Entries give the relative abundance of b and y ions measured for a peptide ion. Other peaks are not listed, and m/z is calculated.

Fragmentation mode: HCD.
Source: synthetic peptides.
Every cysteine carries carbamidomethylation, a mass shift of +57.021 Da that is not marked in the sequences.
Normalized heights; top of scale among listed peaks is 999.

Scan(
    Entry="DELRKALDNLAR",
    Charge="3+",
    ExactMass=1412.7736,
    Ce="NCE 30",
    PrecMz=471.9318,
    peakList=[(1056.627, 10, "y9"), (900.526, 80, "y8"), (826.478, 10, "b7"), (772.431, 70, "y7"), (713.394, 40, "b6"), (701.394, 100, "y6"), (649.881, 50, "y11^2"), (642.357, 50, "b5"), (588.310, 210, "y5"), (585.359, 999, "y10^2"), (584.820, 60, "b10^2"), (528.817, 80, "y9^2"), (514.262, 20, "b4"), (473.283, 180, "y4"), (471.256, 100, "b8^2"), (450.767, 50, "y8^2"), (413.743, 50, "b7^2"), (386.719, 20, "y7^2"), (359.240, 80, "y3"), (357.201, 60, "b6^2"), (246.156, 150, "y2"), (245.077, 320, "b2"), (175.119, 250, "y1")]
)

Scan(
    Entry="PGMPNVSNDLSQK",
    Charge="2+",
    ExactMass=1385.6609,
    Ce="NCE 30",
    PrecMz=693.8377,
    peakList=[(1289.615, 90, "y12"), (1240.563, 20, "b12"), (1232.594, 40, "y11"), (1112.504, 20, "b11"), (1101.553, 999, "y10"), (1025.472, 10, "b10"), (1004.501, 140, "y9"), (912.388, 90, "b9"), (890.458, 140, "y8"), (791.389, 360, "y7"), (704.357, 70, "y6"), (616.801, 120, "y11^2"), (596.286, 100, "b6"), (590.314, 40, "y5"), (551.280, 579, "y10^2"), (497.218, 40, "b5"), (475.287, 120, "y4"), (383.175, 30, "b4"), (362.203, 110, "y3"), (286.122, 300, "b3"), (275.171, 50, "y2"), (155.081, 619, "b2"), (147.113, 70, "y1")]
)

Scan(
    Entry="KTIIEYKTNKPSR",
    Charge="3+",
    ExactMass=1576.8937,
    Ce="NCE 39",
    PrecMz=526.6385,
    peakList=[(1235.674, 194, "y10"), (1122.590, 388, "y9"), (993.548, 416, "y8"), (830.484, 388, "y7"), (748.424, 55, "b6"), (725.407, 194, "y12^2"), (702.389, 999, "y6"), (674.883, 194, "y11^2"), (618.341, 416, "y10^2"), (601.342, 444, "y5"), (561.799, 250, "y9^2"), (497.277, 444, "y8^2"), (487.299, 277, "y4"), (415.746, 222, "y7^2"), (359.204, 888, "y3"), (351.698, 83, "y6^2"), (343.234, 55, "b3"), (262.151, 55, "y2"), (230.150, 139, "b2"), (175.119, 444, "y1")]
)

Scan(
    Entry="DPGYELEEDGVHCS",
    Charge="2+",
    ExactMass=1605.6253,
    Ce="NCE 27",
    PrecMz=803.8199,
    peakList=[(1394.553, 150, "y12"), (1174.468, 769, "y10"), (1045.426, 809, "y9"), (933.384, 280, "b8"), (932.341, 829, "y8"), (746.306, 400, "y13^2"), (675.298, 519, "b6"), (674.256, 310, "y6"), (671.283, 180, "b12^2"), (562.214, 689, "b5"), (559.229, 539, "y5"), (433.172, 549, "b4"), (403.139, 869, "y3"), (270.108, 999, "b3"), (266.081, 320, "y2"), (213.087, 569, "b2")]
)

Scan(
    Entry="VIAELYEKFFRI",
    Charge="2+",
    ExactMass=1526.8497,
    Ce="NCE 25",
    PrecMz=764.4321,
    peakList=[(1315.704, 380, "y10"), (1244.667, 140, "y9"), (1240.661, 30, "b10"), (1115.625, 250, "y8"), (1093.593, 50, "b9"), (1002.541, 470, "y7"), (946.524, 30, "b8"), (839.477, 240, "y6"), (818.429, 60, "b7"), (714.898, 320, "y11^2"), (710.435, 210, "y5"), (698.885, 370, "b11^2"), (689.387, 70, "b6"), (658.356, 999, "y10^2"), (622.837, 160, "y9^2"), (582.340, 230, "y4"), (558.316, 100, "y8^2"), (526.324, 130, "b5"), (501.774, 20, "y7^2"), (435.271, 100, "y3"), (413.239, 280, "b4"), (288.203, 60, "y2"), (284.197, 200, "b3"), (213.160, 320, "b2")]
)

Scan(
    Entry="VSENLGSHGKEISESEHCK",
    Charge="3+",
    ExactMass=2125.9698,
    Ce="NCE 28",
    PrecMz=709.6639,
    peakList=[(1138.549, 31, "b11"), (1118.478, 62, "y9"), (1014.458, 905, "y18^2"), (989.436, 125, "y8"), (970.942, 624, "y17^2"), (910.924, 62, "b17^2"), (906.421, 531, "y16^2"), (876.352, 375, "y7"), (849.399, 406, "y15^2"), (842.395, 62, "b16^2"), (792.857, 999, "y14^2"), (789.320, 125, "y6"), (764.346, 62, "y13^2"), (734.357, 62, "b14^2"), (720.830, 187, "y12^2"), (669.836, 62, "b13^2"), (660.277, 187, "y5"), (652.301, 156, "y11^2"), (626.320, 156, "b12^2"), (569.778, 250, "b11^2"), (543.277, 125, "b5"), (495.221, 31, "y8^2"), (444.202, 219, "y3"), (438.679, 31, "y7^2"), (430.193, 62, "b4"), (307.143, 219, "y2"), (187.108, 312, "b2"), (147.113, 62, "y1")]
)

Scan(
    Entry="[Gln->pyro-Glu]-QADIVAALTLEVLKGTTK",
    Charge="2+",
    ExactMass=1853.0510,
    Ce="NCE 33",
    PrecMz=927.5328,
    peakList=[(1443.878, 110, "y14"), (1344.810, 460, "y13"), (1273.773, 330, "y12"), (1202.735, 330, "y11"), (1089.651, 450, "y10"), (988.604, 190, "y9"), (875.520, 180, "y8"), (866.462, 40, "b9"), (778.985, 20, "y15^2"), (765.414, 50, "b8"), (746.477, 130, "y7"), (722.443, 110, "y14^2"), (672.909, 130, "y13^2"), (652.330, 340, "b7"), (647.409, 150, "y6"), (637.390, 80, "y12^2"), (601.871, 40, "y11^2"), (581.293, 729, "b6"), (545.329, 30, "y10^2"), (534.325, 210, "y5"), (510.256, 899, "b5"), (411.187, 999, "b4"), (406.230, 180, "y4"), (349.208, 30, "y3"), (298.103, 80, "b3"), (248.160, 60, "y2"), (183.076, 10, "b2"), (147.113, 30, "y1")]
)

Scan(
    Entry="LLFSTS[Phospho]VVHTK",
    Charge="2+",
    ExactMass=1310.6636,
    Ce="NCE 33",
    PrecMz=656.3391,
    peakList=[(1085.503, 430, "y9"), (938.434, 390, "y8"), (851.402, 80, "y7"), (750.355, 130, "y6"), (599.797, 60, "y10^2"), (583.356, 150, "y5"), (543.255, 180, "y9^2"), (484.288, 260, "y4"), (469.721, 80, "y8^2"), (385.219, 509, "y3"), (374.244, 70, "b3"), (248.160, 220, "y2"), (227.175, 999, "b2"), (147.113, 100, "y1")]
)

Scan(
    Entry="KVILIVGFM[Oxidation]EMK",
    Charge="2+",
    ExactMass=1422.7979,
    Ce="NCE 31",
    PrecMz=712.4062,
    peakList=[(1295.710, 155, "y11"), (1196.642, 644, "y10"), (1083.558, 711, "y9"), (970.474, 955, "y8"), (857.390, 999, "y7"), (758.321, 711, "y6"), (666.491, 222, "b6"), (567.423, 378, "b5"), (554.231, 89, "y4"), (454.339, 333, "b4"), (341.255, 378, "b3"), (278.153, 266, "y2"), (228.171, 289, "b2"), (147.113, 355, "y1")]
)

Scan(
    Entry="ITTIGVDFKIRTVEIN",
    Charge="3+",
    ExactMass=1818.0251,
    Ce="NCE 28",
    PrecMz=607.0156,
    peakList=[(1390.769, 20, "y12"), (1234.679, 30, "y10"), (1119.652, 30, "y9"), (972.584, 20, "y8"), (853.478, 579, "y15^2"), (844.489, 140, "y7"), (843.993, 70, "b15^2"), (802.954, 999, "y14^2"), (787.451, 200, "b14^2"), (752.430, 190, "y13^2"), (731.405, 60, "y6"), (722.930, 20, "b13^2"), (695.888, 350, "y12^2"), (667.377, 20, "y11^2"), (617.843, 20, "y10^2"), (560.330, 70, "y9^2"), (316.187, 20, "b3"), (246.145, 60, "y2"), (215.139, 280, "b2"), (133.061, 230, "y1")]
)

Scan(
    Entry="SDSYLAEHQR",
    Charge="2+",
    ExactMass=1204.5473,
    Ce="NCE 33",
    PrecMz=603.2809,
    peakList=[(1118.522, 10, "y9"), (1003.496, 150, "y8"), (916.464, 150, "y7"), (903.384, 10, "b8"), (753.400, 659, "y6"), (640.316, 999, "y5"), (569.279, 310, "y4"), (566.246, 30, "b5"), (559.765, 40, "y9^2"), (502.251, 160, "y8^2"), (458.735, 80, "y7^2"), (453.162, 70, "b4"), (440.236, 260, "y3"), (377.204, 120, "y6^2"), (320.662, 40, "y5^2"), (303.178, 120, "y2"), (290.098, 270, "b3"), (203.066, 250, "b2"), (175.119, 110, "y1")]
)